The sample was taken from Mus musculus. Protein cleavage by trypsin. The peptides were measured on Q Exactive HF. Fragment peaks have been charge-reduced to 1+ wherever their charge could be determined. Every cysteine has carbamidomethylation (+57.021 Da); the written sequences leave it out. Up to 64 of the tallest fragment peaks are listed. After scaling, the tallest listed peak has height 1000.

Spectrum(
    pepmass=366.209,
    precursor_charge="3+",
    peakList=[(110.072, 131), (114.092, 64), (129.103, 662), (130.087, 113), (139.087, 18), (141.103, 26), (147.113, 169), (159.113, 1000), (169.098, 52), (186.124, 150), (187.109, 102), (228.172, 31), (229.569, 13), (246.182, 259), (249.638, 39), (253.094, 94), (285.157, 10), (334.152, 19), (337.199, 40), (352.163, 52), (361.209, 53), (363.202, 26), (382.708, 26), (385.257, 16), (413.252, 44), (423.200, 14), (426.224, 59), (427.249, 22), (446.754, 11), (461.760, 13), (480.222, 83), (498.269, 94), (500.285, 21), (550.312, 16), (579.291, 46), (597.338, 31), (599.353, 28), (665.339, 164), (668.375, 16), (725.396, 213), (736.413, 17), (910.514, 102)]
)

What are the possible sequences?
SVGKGAVHDVK
Match confidence: 99%
Other contenders: none

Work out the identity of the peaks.
147.11,y1
246.18,y2
361.21,y3
498.27,y4
249.64,y4(2+)
597.34,y5
668.38,y6
725.40,y7
363.20,y7(2+)
427.25,y8(2+)
910.51,y9
337.20,y10(3+)
187.11,b2
500.29,b6
599.35,b7
736.41,b8
426.22,b9(2+)
129.10,y1-H2O
130.09,y1-NH3
228.17,y2-H2O
446.75,y9-H2O(2+)
169.10,b2-H2O
159.11,a2
186.12,internal-GK
253.09,internal-HD
352.16,internal-VHD
423.20,internal-AVHD
110.07,immonium H